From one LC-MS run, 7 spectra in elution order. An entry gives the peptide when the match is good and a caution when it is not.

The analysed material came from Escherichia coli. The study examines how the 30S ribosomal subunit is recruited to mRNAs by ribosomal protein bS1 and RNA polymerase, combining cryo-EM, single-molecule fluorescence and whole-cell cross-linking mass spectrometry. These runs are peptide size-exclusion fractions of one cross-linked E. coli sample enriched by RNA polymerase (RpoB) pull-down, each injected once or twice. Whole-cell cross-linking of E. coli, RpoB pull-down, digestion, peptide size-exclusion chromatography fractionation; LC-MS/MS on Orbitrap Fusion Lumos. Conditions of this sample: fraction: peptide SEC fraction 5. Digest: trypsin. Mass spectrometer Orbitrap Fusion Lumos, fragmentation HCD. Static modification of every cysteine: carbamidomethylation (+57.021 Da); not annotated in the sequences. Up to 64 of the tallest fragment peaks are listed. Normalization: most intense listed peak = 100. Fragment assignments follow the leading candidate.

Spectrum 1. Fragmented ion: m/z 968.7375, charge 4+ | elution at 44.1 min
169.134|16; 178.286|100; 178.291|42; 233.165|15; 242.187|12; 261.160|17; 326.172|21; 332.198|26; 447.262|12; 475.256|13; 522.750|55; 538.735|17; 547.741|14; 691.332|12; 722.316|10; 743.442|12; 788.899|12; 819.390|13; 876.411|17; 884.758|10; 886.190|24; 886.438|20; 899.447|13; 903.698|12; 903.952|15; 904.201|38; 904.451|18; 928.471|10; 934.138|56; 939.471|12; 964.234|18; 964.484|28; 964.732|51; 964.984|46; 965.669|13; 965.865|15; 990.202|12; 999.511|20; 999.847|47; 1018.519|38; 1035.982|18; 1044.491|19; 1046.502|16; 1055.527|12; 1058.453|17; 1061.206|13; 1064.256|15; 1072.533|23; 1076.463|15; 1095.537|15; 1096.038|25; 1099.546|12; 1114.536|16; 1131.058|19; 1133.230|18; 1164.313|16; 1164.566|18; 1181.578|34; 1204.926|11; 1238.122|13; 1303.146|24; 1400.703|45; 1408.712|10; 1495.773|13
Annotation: 743.442 y7 | 1495.773 y14 | 1095.537 y20^2+ | 1131.058 y21^2+ +A | 1181.578 y22^2+ +T | 1238.122 y23^2+ +I | 1400.703 y26^2+ +PVE | 934.138 y26^3+ | 999.511 y28^3+ +PV | 1018.519 y29^3+ +G | 1061.206 y30^3+ +Q | 1099.546 y31^3+ +D | 1133.230 y32^3+ +T | 903.698 y34^4+ +AE(me) | 261.160 b2 +FL | 332.198 b3 +A | 475.256 b4 +E(me) | 691.332 b6 +TD | 819.390 b7 +Q | 876.411 b8 +G | 1072.533 b10 +PV | 1204.926 b34^3+ | 242.187 y2-H2O | 233.165 a2 | 447.262 a4 | 964.234 p-H2O^4+ | 964.484 p-NH3^4+ | 326.172 internal PVE | 903.952 y34^4+ M+1 | 904.201 y34^4+ M+2 | 904.451 y34^4+ M+3 | 964.732 p-NH3^4+ M+1 | 964.984 p-NH3^4+ M+2 | 999.847 y28^3+ M+1 | 1096.038 y20^2+ M+1
Sequence: FLAE(me)TDQGPVPVEITAVEDDHVVVDGNHMLAGQNLK 35%; none of these 65%

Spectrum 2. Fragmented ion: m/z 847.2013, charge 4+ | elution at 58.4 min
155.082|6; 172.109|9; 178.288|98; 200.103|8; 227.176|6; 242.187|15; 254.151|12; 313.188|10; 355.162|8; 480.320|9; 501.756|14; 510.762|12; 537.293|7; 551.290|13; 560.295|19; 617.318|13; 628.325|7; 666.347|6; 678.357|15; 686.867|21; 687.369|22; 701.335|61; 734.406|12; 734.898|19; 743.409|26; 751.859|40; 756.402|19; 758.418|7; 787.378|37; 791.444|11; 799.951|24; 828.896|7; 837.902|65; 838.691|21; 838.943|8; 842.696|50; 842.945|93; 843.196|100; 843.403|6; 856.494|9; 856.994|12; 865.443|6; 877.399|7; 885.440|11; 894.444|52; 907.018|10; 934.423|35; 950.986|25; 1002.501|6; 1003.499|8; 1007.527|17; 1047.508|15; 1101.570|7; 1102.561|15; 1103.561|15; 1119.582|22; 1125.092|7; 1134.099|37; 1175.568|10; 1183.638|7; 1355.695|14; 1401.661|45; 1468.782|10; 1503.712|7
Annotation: 617.318 y5 | 877.399 y7 +ME | 934.423 y8 +G | 1047.508 y9 +L | 1175.568 y10 +Q | 1401.661 y12 +PE | 701.335 y12^2+ | 751.859 y13^2+ +T | 787.378 y14^2+ +A | 837.902 y15^2+ +T | 894.444 y16^2+ +L | 950.986 y17^2+ +L | 1007.527 y18^2+ +L | 1134.099 y21^2+ +PGV | 756.402 y21^3+ | 1183.638 y22^2+ +V | 200.103 b2 +QA | 313.188 b3 +I | 510.762 b9^2+ | 1119.582 b10 +V | 560.295 b10^2+ | 686.867 b13^2+ +PGV | 743.409 b14^2+ +L | 799.951 b15^2+ +L | 856.494 b16^2+ +L | 907.018 b17^2+ +T | 828.896 y15-H2O^2+ | 885.440 y16-H2O^2+ | 1125.092 y21-H2O^2+ | 666.347 b6-NH3 | 865.443 b8-H2O | 1002.501 b9-H2O | 501.756 b9-H2O^2+ | 1101.570 b10-H2O | 1102.561 b10-NH3 | 551.290 b10-H2O^2+ | 628.325 b12-H2O^2+ | 1355.695 b13-NH3 | 678.357 b13-NH3^2+ | 1468.782 b14-NH3 | 734.406 b14-H2O^2+ | 734.898 b14-NH3^2+ | 791.444 b15-NH3^2+ | 172.109 a2 | 842.696 p-H2O^4+ | 842.945 p-NH3^4+ | 155.082 internal PG | 227.176 internal LL | 254.151 internal VPG | 355.162 internal PEQ | 480.320 internal PGVLL | 687.369 b13^2+ M+1 | 843.196 p-NH3^4+ M+1 | 856.994 b16^2+ M+1 | 1103.561 b10-NH3 M+1
Sequence: QAIEQLAEHVPGVLLLTATPEQLGMESHFAR 99%
From protein: RNA polymerase-associated protein RapA (rapA, P60241)

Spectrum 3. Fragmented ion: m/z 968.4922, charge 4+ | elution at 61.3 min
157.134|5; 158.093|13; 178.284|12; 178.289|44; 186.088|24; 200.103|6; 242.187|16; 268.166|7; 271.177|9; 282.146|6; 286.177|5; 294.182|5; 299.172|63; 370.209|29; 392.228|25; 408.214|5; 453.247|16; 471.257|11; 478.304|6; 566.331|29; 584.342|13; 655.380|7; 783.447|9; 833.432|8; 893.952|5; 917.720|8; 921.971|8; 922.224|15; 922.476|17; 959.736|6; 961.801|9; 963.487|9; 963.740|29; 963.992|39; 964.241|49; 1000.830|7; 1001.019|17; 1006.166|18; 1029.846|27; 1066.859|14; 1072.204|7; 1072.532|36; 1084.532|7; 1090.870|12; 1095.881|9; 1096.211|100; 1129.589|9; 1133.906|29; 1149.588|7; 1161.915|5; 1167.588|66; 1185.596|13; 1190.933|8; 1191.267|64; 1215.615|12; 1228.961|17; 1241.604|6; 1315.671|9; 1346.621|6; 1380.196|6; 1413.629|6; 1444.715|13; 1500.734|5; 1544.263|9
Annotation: nothing assigned
Sequence: no peptide assigned

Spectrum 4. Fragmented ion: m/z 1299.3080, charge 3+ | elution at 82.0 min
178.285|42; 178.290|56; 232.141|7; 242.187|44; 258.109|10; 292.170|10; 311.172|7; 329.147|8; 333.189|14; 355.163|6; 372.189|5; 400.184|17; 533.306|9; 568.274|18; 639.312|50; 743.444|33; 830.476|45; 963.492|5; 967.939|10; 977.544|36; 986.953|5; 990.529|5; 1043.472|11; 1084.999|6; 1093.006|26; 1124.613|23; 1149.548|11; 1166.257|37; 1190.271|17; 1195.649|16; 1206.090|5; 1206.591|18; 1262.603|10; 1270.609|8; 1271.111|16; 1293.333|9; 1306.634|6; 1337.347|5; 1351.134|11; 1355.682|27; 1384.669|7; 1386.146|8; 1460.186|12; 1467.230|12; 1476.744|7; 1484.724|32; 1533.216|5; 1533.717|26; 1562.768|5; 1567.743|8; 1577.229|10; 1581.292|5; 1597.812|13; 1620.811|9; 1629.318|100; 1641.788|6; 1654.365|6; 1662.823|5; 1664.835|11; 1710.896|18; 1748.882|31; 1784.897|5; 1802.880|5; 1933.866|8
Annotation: 232.141 y2 +GR | 333.189 y3 +T | 533.306 y5 +SI | 743.444 y7 +PL | 830.476 y8 +S | 977.544 y9 +F | 1124.613 y10 +F | 1195.649 y11 +A | 1355.682 y12 +C | 1484.724 y13 +E | 1597.812 y14 +L | 1710.896 y15 +L | 1567.743 y29^2+ | 1384.669 b15 | 1043.472 b21^2+ | 1093.006 b22^2+ +V | 1149.548 b23^2+ +L | 1206.090 b24^2+ +L | 1270.609 b25^2+ +E | 1386.146 b27^2+ +CA | 1533.216 b29^2+ +FF | 329.147 internal VND | 1206.591 b24^2+ M+1 | 1271.111 b25^2+ M+1 | 1533.717 b29^2+ M+1
Sequence: ALAMGGIFGGEHSGVNDETQNVLLECAFFSPLSITGR selected as M+1 90%
From protein: Phenylalanine--tRNA ligase beta subunit (pheT, Q8XE32)

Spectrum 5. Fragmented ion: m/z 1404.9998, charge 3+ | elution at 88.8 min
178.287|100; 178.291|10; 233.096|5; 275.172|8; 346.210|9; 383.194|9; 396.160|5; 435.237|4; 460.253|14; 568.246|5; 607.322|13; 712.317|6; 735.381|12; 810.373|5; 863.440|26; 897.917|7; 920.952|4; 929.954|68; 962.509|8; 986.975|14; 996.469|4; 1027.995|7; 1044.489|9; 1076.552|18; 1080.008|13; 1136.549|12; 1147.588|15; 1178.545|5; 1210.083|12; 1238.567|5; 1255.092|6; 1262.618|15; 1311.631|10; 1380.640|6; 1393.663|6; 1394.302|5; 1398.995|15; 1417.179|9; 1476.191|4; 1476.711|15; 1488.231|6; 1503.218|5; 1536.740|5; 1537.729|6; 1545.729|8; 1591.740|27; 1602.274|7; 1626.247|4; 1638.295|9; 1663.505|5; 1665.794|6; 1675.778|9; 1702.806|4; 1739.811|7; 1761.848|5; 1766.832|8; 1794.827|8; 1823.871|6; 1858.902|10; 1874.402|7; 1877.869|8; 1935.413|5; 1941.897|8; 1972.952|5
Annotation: 275.172 y2 +QK | 346.210 y3 +A | 460.253 y4 +N | 607.322 y5 +F | 735.381 y6 +Q | 863.440 y7 +Q | 962.509 y8 +V | 1076.552 y9 +N | 1147.588 y10 +A | 1262.618 y11 +D | 1476.711 y13 +AE(me) | 1591.740 y14 +D | 1761.848 y16 +GI | 1858.902 y17 +P | 929.954 y17^2+ | 1972.952 y18 +N | 986.975 y18^2+ | 1044.489 y19^2+ +D | 1080.008 y20^2+ +A | 1136.549 y21^2+ +L | 1210.083 y22^2+ +F | 1417.179 y25^2+ +REE | 1545.729 y28^2+ +DAA | 1602.274 y29^2+ +I | 1766.832 y32^2+ +EEA | 233.096 b2 +TM | 396.160 b3 +Y | 568.246 b5 +AT | 810.373 b7 +LE | 1238.567 b11 | 1380.640 b13 +AA | 1536.740 b14 +R | 1665.794 b15 +E | 1794.827 b16 +E | 897.917 b16^2+ | 1941.897 b17 +F | 1027.995 b18^2+ +L | 1255.092 b23^2+ | 1311.631 b24^2+ +I | 1476.191 b27^2+ +DAE(me) | 1626.247 b30^2+ +DAN | 1675.778 b31^2+ +V | 1739.811 b32^2+ +Q | 920.952 y17-H2O^2+ | 1398.995 p-H2O^3+ | 383.194 internal PGID
Sequence: TMYATLEEAIDAAREEFLADNPGIDAE(me)DANVQQFNAQK 85%; none of these 15%
From protein: Acidic protein MsyB (msyB, P25738)

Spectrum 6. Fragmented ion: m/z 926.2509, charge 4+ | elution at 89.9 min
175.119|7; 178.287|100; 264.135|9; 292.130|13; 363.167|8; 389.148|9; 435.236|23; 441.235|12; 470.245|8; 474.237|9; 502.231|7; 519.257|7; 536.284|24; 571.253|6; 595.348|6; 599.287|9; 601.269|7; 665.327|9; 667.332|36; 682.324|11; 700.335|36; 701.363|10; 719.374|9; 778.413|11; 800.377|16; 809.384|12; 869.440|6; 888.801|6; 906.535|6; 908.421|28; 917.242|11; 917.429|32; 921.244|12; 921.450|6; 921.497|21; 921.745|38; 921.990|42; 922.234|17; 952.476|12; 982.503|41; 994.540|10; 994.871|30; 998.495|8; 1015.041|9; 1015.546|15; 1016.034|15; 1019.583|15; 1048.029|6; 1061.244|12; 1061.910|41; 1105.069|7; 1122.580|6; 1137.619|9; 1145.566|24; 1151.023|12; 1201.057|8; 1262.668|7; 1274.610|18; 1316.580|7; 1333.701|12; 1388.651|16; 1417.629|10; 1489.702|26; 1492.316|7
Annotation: nothing assigned
Sequence: no confident match

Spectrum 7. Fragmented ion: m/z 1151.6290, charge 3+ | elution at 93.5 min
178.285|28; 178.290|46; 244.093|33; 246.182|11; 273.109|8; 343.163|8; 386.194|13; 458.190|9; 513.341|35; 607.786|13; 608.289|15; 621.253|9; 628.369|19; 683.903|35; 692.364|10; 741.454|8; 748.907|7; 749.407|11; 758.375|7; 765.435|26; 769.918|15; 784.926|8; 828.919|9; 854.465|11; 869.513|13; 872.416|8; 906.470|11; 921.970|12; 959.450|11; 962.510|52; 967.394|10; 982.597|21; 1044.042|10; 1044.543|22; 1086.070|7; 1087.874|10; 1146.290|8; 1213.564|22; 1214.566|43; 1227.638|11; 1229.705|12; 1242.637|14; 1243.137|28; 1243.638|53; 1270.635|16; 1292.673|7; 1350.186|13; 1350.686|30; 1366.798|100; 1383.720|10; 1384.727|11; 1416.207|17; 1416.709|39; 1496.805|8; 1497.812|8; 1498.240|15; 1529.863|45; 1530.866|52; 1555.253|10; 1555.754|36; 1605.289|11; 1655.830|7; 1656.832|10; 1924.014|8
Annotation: 246.182 y2 +VK | 513.341 y5 +PAV | 628.369 y6 +D | 741.454 y7 +L | 869.513 y8 +Q | 982.597 y9 +L | 1366.798 y13 | 683.903 y13^2+ | 1529.863 y14 +Y | 765.435 y14^2+ | 273.109 b2 +E(me)E | 386.194 b3 +L | 758.375 b6 +PQF | 872.416 b7 +N | 959.450 b8 +S | 1270.635 b11 +PTI | 1383.720 b12 +L | 1496.805 b13 +L | 1924.014 b17 | 1242.637 a11 | 1384.727 b12 M+1 | 1497.812 b13 M+1 | 1530.866 y14 M+1
Sequence: E(me)ELPQFNSPTILLAENIYPSTVLQLDPAVVK 45%; EE(me)LPQFNSPTILLAENIYPSTVLQLDPAVVK 45%
From protein: PEP-dependent dihydroxyacetone kinase, phosphoryl donor subunit DhaM (dhaM, P37349)